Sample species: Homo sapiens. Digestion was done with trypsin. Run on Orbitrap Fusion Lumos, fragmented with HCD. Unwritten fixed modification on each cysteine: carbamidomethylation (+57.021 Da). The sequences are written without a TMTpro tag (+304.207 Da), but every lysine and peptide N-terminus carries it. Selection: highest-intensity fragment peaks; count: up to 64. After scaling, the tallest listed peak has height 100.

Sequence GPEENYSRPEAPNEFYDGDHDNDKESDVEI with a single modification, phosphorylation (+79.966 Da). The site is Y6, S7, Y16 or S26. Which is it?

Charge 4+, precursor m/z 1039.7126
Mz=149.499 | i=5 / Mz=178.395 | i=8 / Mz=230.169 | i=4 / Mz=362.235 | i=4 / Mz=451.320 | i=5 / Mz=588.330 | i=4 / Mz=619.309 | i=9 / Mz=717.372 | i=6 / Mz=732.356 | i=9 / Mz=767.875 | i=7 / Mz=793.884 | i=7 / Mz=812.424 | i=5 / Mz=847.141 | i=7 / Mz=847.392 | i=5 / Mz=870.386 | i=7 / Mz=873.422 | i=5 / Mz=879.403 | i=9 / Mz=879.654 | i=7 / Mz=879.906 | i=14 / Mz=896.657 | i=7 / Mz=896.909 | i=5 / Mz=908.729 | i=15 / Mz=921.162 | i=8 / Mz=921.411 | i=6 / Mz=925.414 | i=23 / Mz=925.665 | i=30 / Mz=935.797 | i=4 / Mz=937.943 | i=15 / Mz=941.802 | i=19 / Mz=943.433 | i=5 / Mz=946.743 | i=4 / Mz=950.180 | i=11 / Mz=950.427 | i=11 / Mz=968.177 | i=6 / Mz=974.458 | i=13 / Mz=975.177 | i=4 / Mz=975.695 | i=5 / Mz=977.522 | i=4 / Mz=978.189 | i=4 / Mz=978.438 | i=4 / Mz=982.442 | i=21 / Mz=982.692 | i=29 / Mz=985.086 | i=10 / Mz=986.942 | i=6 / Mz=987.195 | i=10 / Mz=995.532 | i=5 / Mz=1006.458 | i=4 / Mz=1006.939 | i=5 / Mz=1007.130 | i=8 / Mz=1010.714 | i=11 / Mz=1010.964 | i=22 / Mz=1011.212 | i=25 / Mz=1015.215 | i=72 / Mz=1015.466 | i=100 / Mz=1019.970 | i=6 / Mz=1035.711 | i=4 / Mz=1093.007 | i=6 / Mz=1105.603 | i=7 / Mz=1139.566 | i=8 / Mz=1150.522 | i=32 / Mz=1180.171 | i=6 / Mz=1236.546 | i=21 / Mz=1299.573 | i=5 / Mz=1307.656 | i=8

Site: S26. Peptide: GPEENYSRPEAPNEFYDGDHDNDKES(+79.97)DVEI. ion(s): b21 3+ at 908.729, b17 2+ at 1150.522 and b19 2+ at 1236.546 | fits: S26 | does not fit: Y16. Evidence: b14 2+ at 937.943, b17 2+ at 1150.522 and b19 2+ at 1236.546. Fits S26. Does not fit S7. What is seen for b14 2+ at 937.943, b17 2+ at 1150.522 and b19 2+ at 1236.546 fits S26 and does not fit Y6.

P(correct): 99%
Fragment assignments: 362.235 b1, 588.330 b3, 717.372 b4, 619.309 b8 2+, 732.356 b10 2+, 767.875 b11 2+, 873.422 b13 2+, 937.943 b14 2+, 1093.007 b16 2+, 1150.522 b17 2+, 1236.546 b19 2+, 870.386 b20 3+, 908.729 b21 3+, 946.743 b22 3+, 985.086 b23 3+, 1105.603 y7-H3PO4, 793.884 y11-H3PO4 2+, 879.906 y13-H3PO4 2+, 1015.215 precursor-H3PO4 4+, 1015.466 precursor-H3PO4 4+ M+1